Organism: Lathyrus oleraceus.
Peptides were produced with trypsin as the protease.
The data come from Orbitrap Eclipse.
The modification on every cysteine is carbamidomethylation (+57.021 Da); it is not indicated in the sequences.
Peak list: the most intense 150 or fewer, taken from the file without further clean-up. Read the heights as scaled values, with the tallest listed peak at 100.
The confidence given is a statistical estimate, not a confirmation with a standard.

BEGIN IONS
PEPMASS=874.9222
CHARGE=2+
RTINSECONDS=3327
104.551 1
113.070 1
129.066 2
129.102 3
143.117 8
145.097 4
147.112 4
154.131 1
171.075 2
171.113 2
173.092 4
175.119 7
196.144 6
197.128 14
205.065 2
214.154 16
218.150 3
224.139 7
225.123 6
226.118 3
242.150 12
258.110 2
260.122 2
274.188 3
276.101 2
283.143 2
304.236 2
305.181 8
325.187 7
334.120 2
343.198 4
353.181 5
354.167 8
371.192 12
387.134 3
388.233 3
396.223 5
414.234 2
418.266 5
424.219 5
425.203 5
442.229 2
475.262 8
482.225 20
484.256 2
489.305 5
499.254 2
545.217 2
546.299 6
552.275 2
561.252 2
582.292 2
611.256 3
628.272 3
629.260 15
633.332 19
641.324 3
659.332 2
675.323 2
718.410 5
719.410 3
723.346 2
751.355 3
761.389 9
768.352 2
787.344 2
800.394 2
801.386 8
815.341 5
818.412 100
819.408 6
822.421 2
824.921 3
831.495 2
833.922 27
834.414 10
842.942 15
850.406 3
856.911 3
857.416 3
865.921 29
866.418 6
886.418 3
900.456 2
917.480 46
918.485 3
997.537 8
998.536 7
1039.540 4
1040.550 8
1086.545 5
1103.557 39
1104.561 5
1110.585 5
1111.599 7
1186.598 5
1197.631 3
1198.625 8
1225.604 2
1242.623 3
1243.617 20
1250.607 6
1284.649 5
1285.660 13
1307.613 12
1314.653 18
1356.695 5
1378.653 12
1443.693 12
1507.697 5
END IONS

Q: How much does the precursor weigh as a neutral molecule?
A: Result 1747.830 Da; calc: (m/z − 1.00728) × 2.

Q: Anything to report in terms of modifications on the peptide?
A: Yes. Modification entry: oxidation on M6.

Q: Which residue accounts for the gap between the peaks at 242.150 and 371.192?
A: The gap comes to 129.042. The residue that fits is glutamate (E), residue mass 129.043.

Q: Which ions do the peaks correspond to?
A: 129.07 [int AG]; 175.12 [y1]; 205.07 [int GM[+15.9949]]; 214.15 [a2]; 224.14 [b2-H2O]; 225.12 [b2-NH3]; 242.15 [b2]; 258.11 [int EAG]; 274.19 [y2]; 276.10 [int AGM[+15.9949]]; 334.12 [int M[+15.9949]W]; 343.20 [a3]; 353.18 [b3-H2O]; 354.17 [b3-NH3]; 371.19 [b3]; 388.23 [y3]; 414.23 [a4]; 424.22 [b4-H2O]; 425.20 [b4-NH3]; 442.23 [b4]; 475.26 [y4]; 482.23 [b5-NH3]; 499.25 [b5]; 546.30 [y5]; 582.29 [b6-CH4SO]; 628.27 [b6-H2O]; 629.26 [b6-NH3]; 633.33 [y6]; 761.39 [y7]; 800.39 [y8-H2O]; 801.39 [y8-NH3]; 815.34 [b7-NH3]; 818.41 [y8]; 865.92 [prec-H2O^2]; 866.42 [prec-H2O^2+i]; 900.46 [y9-NH3]; 917.48 [y9]; 918.49 [y9+i]; 1103.56 [y10]; 1104.56 [y10+i]; 1186.60 [y11-CH4SO]; 1243.62 [y12-CH4SO]; 1307.61 [y12]; 1314.65 [y13-CH4SO]; 1378.65 [y13]; 1443.69 [y14-CH4SO]; 1507.70 [y14]

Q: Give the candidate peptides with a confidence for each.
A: QLEAGM[+15.9949]WVGQSASNVR (99%)

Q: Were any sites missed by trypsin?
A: No missed sites.

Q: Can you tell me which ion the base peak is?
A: The ion y8 accounts for m/z 818.412: the last 8 residues (GQSASNVR), charge 1+.

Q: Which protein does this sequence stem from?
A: Inactive ATP-dependent zinc metalloprotease FTSHI 5 (KIW84_063900, A0A9D4WB26, Pisum sativum), residues 756 to 771.